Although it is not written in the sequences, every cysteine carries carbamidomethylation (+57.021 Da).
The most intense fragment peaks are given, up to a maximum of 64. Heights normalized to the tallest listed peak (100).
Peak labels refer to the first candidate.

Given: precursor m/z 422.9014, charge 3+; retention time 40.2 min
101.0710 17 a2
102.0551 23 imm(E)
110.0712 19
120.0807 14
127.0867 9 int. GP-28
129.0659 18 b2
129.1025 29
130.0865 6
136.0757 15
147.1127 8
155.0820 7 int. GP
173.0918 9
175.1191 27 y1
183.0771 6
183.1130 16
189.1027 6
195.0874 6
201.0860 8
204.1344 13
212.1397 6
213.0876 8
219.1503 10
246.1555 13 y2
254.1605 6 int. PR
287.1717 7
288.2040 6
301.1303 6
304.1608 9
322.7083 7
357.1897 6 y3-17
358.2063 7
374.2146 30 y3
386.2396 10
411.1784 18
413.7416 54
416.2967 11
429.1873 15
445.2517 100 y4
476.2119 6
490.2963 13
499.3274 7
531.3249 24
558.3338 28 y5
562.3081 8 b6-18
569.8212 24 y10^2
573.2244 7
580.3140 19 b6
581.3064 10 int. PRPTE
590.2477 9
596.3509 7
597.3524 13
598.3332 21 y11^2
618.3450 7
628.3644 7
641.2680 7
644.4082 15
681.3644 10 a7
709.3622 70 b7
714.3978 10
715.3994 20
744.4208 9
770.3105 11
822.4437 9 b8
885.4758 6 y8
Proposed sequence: AGPRPTEIAQAR - confident
Modifications: none
Elemental formula: C53H91N19O17
Bond coverage: 9 of 11
Measured neutral mass: 1265.682 Da

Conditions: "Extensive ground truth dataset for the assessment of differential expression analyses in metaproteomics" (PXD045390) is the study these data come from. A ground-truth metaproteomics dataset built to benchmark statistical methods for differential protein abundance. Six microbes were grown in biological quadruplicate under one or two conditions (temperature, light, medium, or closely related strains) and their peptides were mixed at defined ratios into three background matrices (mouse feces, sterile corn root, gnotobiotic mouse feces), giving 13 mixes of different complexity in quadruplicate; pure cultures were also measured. Digested with trypsin. Acquired on Orbitrap Exploris 480 with HCD.